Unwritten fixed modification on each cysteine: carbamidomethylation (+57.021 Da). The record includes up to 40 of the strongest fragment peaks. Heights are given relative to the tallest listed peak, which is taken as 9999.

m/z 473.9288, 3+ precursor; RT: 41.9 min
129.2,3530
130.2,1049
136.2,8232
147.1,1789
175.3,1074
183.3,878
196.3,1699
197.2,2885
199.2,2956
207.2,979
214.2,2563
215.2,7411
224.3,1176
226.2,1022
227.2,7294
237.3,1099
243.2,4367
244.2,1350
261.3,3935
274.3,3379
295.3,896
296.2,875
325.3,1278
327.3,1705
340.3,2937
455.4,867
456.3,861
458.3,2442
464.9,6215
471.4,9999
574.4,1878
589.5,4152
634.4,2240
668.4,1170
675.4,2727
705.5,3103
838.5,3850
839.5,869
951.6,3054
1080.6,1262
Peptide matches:
#1 IEPEIYTTPTKK, 99%
Mods: none | Calculated monoisotopic mass: 1418.7657 Da | Precursor mass error: -0.8 ppm | Matched intensity: 43% | Bond coverage: 8 of 11 | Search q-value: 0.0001 | Protein match: Uncharacterized protein (SPN3US_0215, G5DEV8) | Location: 14-25 | Protein's organism: Salmonella phage | Observed mass: 1418.765 Da
Ions assigned: Imm-Y = 136.2, a2 = 215.2, b2 = 243.2, y10++ = 589.5, y7 = 838.5, y1-H2O = 129.2, y8 = 951.6, b3 = 340.3, y6 = 675.4, y5 = 574.4, y1 = 147.1, y9 = 1080.6, y4++ = 237.3, y7 iso1 = 839.5, y4-H2O = 455.4

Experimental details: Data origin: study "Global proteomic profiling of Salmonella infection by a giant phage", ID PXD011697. The analysed material came from Salmonella phage SPN3US. Experimental condition: material: cells; medium: M9CA medium with glucose. The enzyme used for digestion was trypsin. Instrument for these spectra: Orbitrap Fusion Lumos. Low-resolution MS/MS; allow 0.5 m/z on fragment masses.